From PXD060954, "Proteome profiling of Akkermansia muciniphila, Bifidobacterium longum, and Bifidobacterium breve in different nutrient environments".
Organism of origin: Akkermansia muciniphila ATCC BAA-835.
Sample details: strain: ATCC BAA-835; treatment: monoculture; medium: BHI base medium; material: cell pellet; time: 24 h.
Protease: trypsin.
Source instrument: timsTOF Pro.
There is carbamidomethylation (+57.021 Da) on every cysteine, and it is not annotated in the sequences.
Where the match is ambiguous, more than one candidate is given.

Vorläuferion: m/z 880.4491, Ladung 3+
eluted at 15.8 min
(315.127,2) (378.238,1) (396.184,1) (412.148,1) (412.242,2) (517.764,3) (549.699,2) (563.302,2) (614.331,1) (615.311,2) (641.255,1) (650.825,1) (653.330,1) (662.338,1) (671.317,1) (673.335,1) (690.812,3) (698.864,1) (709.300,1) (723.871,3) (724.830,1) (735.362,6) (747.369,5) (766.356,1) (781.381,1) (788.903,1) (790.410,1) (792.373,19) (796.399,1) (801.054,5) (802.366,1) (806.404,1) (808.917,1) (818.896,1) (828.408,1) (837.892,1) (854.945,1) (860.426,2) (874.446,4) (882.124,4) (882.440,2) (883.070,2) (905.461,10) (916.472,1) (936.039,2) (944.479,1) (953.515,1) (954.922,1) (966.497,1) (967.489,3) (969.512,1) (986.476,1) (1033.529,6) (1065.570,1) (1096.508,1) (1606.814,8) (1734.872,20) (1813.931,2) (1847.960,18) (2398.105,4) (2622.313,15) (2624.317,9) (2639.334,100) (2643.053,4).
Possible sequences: {"LTGSNSGHIVVQEGNLQIGN(+0.98)GTSSIR": "fair"}
Measured neutral mass: 2638.325 Da
Assigned peaks: 315.127 int QEG, 650.825 y(13)-NH3++, 653.330 b(13)-NH3++, 723.871 y(14)++, 735.362 y(7), 747.369 b(15)++, 792.373 y(8), 828.408 y(16)-H2O++, 874.446 p-H2O+++, 905.461 y(9), 944.479 b(19)-NH3++, 966.497 b(10), 1033.529 y(10), 1065.570 b(11), 1606.814 b(16), 1734.872 b(17), 1847.960 b(18), 2639.334 p